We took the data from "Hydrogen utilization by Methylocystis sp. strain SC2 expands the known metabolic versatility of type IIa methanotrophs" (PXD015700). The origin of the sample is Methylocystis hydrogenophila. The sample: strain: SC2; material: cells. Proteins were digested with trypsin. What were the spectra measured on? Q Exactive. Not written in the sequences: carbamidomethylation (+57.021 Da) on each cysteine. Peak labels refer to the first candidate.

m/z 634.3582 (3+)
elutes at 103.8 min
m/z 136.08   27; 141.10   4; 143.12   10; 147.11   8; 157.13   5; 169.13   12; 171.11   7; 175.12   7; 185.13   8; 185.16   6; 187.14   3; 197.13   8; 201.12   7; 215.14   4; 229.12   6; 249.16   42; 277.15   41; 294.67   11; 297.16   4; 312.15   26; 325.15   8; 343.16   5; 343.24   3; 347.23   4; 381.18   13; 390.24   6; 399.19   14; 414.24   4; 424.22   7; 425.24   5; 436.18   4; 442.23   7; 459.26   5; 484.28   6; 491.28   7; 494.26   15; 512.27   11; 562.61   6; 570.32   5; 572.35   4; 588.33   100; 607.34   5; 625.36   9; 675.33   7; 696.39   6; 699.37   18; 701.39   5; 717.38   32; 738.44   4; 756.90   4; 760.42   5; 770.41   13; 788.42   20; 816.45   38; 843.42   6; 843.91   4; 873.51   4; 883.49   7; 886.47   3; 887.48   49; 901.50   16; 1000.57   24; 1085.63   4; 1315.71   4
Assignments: imm. Y 136.08 | AV-CO internal 143.12 | y_1 147.11 | IA-CO internal 157.13 | PV-CO internal 169.13 | AV internal 171.11 | IA internal 185.13 | PV internal 197.13 | SI internal 201.12 | VE internal 229.12 | a_2 249.16 | b_2 277.15 | y_6^2 294.67 | PVD internal 312.15 | PGST internal 343.16 | y_3 347.23 | b_3 390.24 | PVDS internal 399.19 | LPVD internal 425.24 | PGSTV internal 442.23 | y_5 491.28 | PVDSI internal 512.27 | y_6-H2O 570.32 | y_6 588.33 | PVDSII internal 625.36 | y_7-H2O 699.37 | b_6 701.39 | y_7 717.38 | a_7 760.42 | b_7-H2O 770.41 | b_7 788.42 | y_8 816.45 | a_8 873.51 | b_8-H2O 883.49 | y_9 887.48 | b_8 901.50 | y_10 1000.57 | y_13 1315.71
Candidates, best first:
* YLLPVDSIIAVEPGSTVK (0.99)
Modifications: none
Chemical formula: C88H145N19O27
Precursor error: -1.6 ppm
Share of listed intensity explained: 81%
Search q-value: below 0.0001
Observed mass: 1900.053 Da
Order taken from the database: Y1-L2, P4-V5, G14-S15, T16-V17